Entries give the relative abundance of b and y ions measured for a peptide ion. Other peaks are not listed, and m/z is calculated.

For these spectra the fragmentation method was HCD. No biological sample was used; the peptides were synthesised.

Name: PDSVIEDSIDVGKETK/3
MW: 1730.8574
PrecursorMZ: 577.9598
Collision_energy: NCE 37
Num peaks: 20
147.1128 84 y1
213.0870 64 b2
248.1605 35 y2
300.1190 50 b3
331.1976 13 y6++
377.2031 14 y3
399.1874 61 b4
512.2715 47 b5
546.2826 12 y10++
562.3195 70 y5
661.3879 45 y6
667.3459 17 y12++
756.3410 23 b7
760.3961 10 y14++
776.4149 100 y7
889.4989 19 y8
976.5309 21 y9
1091.5579 23 y10
1220.6005 24 y11
1333.6846 11 y12

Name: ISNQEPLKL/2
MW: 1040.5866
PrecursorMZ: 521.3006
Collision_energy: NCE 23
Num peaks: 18
132.1019 9 y1
201.1234 36 b2
260.1969 28 y2
315.1663 2 b3
373.2809 4 y3
421.2425 16 y7++
443.2249 10 b4
455.7533 9 b8++
464.7585 12 y8++
470.3337 43 y4
572.2675 29 b5
599.3763 16 y5
669.3203 4 b6
727.4349 15 y6
782.4043 41 b7
841.4778 66 y7
910.4993 14 b8
928.5098 100 y8

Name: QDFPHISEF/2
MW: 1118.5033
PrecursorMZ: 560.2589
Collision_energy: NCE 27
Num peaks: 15
166.0863 100 y1
244.0928 15 b2
295.1288 7 y2
382.1609 7 y3
391.1612 8 b3
477.7194 8 b8++
496.2296 4 y8++
625.2729 6 b5
632.3038 13 y5
729.3566 35 y6
738.3569 11 b6
825.3890 6 b7
876.4250 24 y7
954.4316 10 b8
991.4520 10 y8

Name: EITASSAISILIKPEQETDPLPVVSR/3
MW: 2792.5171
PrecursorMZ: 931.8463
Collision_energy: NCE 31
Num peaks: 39
175.1190 7 y1
243.1339 24 b2
262.1510 8 y2
279.1739 1 y5++
344.1816 14 b3
361.2194 6 y3
384.2423 2 y7++
415.2187 6 b4
460.2878 2 y4
502.2508 4 b5
557.3406 25 y5
589.2828 2 b6
660.3199 8 b7
670.4246 3 y6
685.3515 1 y12++
733.8779 13 y13++
767.4774 100 y7
773.4039 5 b8
797.9254 33 y14++
854.4674 10 y15++
860.4360 2 b9
882.5043 8 y8
911.0095 13 y16++
967.5515 8 y17++
983.5520 9 y9
1011.0675 23 y18++
1067.6095 15 y19++
1103.1281 8 y20++
1112.5946 5 y10
1146.6442 8 y21++
1190.1602 13 y22++
1225.6787 6 y23++
1240.6532 3 y11
1276.2025 14 y24++
1369.6958 4 y12
1466.7485 61 y13
1594.8435 13 y14
1707.9276 5 y15
1821.0116 3 y16

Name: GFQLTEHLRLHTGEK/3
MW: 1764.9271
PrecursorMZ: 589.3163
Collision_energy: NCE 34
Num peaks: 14
147.1128 71 y1
205.0972 31 b2
276.1554 7 y2
333.1557 17 b3
434.2245 38 y4
545.8094 36 y9++
610.3307 26 y10++
660.8546 100 y11++
676.3301 4 b6
717.3860 99 b12++
717.3966 99 y12++
781.4259 43 y13++
840.4686 13 y7
953.5527 10 y8

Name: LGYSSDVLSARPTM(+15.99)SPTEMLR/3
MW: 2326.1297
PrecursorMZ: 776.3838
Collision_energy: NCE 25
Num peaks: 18
171.1128 17 b2
175.1190 10 y1
334.1761 17 b3
421.2082 11 b4
575.2986 11 b11++
703.3500 16 y12++
746.8660 71 y13++
747.8665 21 b14++
803.4080 77 y14++
835.4196 9 b8
852.9422 36 y15++
910.4557 44 y16++
922.4517 9 b9
953.9717 60 y17++
954.9540 63 b18++
997.4877 100 y18++
1079.0194 18 y19++
1107.5302 56 y20++

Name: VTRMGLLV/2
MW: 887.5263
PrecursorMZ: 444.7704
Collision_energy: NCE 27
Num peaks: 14
118.0863 32 y1
201.1234 2 b2
231.1703 19 y2
273.1469 1 b5++
329.6889 4 b6++
357.2245 3 b3
386.2309 2 b7++
488.2650 1 b4
532.3163 1 y5
545.2864 5 b5
658.3705 100 b6
688.4174 6 y6
771.4545 66 b7
789.4651 10 y7

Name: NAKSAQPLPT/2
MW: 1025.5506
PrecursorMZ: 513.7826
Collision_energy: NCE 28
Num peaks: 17
120.0655 1 y1
186.0873 1 b2
217.1183 100 y2
300.6586 8 b6++
314.1823 1 b3
330.2024 1 y3
349.1850 11 b7++
401.2143 1 b4
405.7271 1 b8++
421.2425 1 y8++
427.2551 2 y4
472.2514 2 b5
555.3137 1 y5
600.3100 32 b6
713.3828 1 y7
810.4468 30 b8
841.4778 1 y8